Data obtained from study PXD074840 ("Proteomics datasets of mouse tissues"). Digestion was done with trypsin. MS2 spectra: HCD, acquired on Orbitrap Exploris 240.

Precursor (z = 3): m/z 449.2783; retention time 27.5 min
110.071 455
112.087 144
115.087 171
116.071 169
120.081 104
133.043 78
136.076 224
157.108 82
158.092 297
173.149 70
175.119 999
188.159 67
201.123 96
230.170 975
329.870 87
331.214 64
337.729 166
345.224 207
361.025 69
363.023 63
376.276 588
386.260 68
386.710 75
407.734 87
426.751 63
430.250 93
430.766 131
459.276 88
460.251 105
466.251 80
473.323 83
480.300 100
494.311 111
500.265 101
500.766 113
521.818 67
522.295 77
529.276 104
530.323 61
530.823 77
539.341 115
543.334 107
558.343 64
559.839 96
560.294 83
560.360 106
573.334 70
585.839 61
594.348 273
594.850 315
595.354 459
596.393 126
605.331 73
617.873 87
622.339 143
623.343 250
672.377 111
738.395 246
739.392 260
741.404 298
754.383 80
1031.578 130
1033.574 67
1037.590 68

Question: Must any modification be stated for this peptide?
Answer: Yes, it carries a TMT 6/10/11-plex tag on the N-terminus and a TMT 6/10/11-plex tag on K7.

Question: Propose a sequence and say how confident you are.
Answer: (+229.16)-EALEAAK(+229.16)R
Conf.: strong

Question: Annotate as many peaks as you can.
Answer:
imm. R-NH3	112.087
y1-H2O	157.108
y1-NH3	158.092
y1	175.119
intact tag	230.170
a1	331.214
y4^2+	337.729
b2	430.250
y7^2+	494.311
b3	543.334
b4	672.377

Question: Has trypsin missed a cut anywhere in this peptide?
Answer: 1 left uncut: after K7.

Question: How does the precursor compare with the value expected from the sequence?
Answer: Computed m/z 449.2783, giving 0.0 ppm error.